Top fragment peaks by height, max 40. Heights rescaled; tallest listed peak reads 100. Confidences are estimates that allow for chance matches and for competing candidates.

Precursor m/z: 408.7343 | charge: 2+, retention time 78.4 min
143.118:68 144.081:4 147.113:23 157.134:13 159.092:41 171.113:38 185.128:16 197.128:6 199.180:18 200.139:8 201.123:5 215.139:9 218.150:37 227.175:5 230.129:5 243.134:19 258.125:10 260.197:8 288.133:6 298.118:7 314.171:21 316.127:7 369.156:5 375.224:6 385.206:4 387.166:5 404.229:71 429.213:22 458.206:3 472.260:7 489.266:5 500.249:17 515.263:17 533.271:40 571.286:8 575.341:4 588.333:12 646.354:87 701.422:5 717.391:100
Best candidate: VALEWAK [99%]
Precursor mass error: -0.1 ppm | Explained intensity: 88% | Protein's organism: Bdellovibrio bacteriovorus | Order not shown by the fragments: none
Peak labels: a2 (143.118) | y1 (147.113) | internal AL-CO (157.134) | imm(W) (159.092) | b2 (171.113) | internal AL (185.128) | y2-H2O (200.139) | y2-NH3 (201.123) | internal LE-CO (215.139) | y2 (218.150) | internal WA-CO (230.129) | internal LE (243.134) | internal WA (258.125) | internal EW-CO (288.133) | internal EW-H2O (298.118) | internal ALE (314.171) | internal EW (316.127) | internal EWA-H2O (369.156) | internal EWA (387.166) | y3 (404.229) | internal LEW (429.213) | internal ALEW (500.249) | y4-H2O (515.263) | y4 (533.271) | y5 (646.354) | y6 (717.391)

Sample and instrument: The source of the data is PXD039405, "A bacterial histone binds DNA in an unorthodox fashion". Sample details: organism: Bdellovibrio bacteriovorus; material: cells; extract: whole cell extract; method: Q Exactive, HCD, 120 min gradient. Digestion: trypsin. Acquired with HCD fragmentation.